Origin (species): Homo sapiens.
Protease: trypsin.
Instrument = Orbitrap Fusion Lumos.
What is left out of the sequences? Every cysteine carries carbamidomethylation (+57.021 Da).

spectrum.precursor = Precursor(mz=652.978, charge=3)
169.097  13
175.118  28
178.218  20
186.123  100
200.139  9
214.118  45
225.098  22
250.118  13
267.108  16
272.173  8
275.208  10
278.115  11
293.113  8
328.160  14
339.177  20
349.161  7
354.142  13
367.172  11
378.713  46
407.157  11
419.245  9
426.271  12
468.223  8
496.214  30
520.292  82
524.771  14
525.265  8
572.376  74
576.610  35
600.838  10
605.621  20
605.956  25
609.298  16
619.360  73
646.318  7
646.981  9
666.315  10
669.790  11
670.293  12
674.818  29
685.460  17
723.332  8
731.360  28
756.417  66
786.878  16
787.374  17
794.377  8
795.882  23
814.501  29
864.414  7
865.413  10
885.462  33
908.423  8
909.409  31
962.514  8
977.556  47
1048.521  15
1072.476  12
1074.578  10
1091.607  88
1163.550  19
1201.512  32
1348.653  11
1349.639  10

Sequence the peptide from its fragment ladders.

In neutral form, the 3+ precursor at m/z 652.978 has a mass of 1955.912 Da.

Reading from the C-terminal end, the y series starts at water plus a proton (19.018):
y1 175.118: +156.100 = R
y3 419.245: +244.127 = a gap (could be F + P, or L/I + M, in either order)
y4 520.292: +101.047 = T
y5 619.360: +99.068 = V
y6 756.417: +137.057 = H
y7 885.462: +129.045 = E
y8 1048.521: +163.059 = Y
y9 1163.550: +115.029 = D
Delta mass, final y ion to intact peptide (MH+): 793.37 = a stretch of undetermined residues

b ladder, read from the N-terminal end, beginning with a proton (1.007):
b? 367.172: +366.165 = a stretch of undetermined residues
b? 496.214: +129.042 = E
b? 609.298: +113.084 = L/I
b? 666.315: +57.017 = G
b? 794.377: +128.062 = Q
b? 909.409: +115.032 = D
b? 1072.476: +163.067 = Y
b? 1201.512: +129.036 = E

From these steps alone: {366.165}ELGQDYEHVT{244.127}R. L stands for leucine or isoleucine, which have the same mass.

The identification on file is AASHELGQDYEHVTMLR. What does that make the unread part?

AASH weighs 366.165, for the gap of 366.165.
ML weighs 244.125, for the gap of 244.127.
Calculated mass 1955.916 Da; observed 1955.912 Da.

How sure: 99%
Fragment annotation: 175.118 is y1; 225.098 is int. SH; 267.108 is int. HE; 293.113 is int. YE; 339.177 is a4; 349.161 is b4-H2O; 354.142 is int. SHE; 367.172 is b4; 378.713 is y6 2+; 407.157 is int. QDY; 419.245 is y3; 468.223 is a5; 496.214 is b5; 520.292 is y4; 524.771 is y8 2+; 576.610 is y14 3+; 605.621 is y15 3+; 605.956 is y15 3+ 13C; 609.298 is b6; 619.360 is y5; 646.981 is precursor-H2O 3+; 666.315 is b7; 669.790 is b12 2+; 670.293 is b12 2+ 13C; 674.818 is y11 2+; 731.360 is y12 2+; 756.417 is y6; 786.878 is y13-H2O 2+; 787.374 is y13-NH3 2+; 794.377 is b8; 795.882 is y13 2+; 864.414 is y14 2+; 885.462 is y7; 909.409 is b9; 1048.521 is y8; 1072.476 is b10; 1163.550 is y9; 1201.512 is b11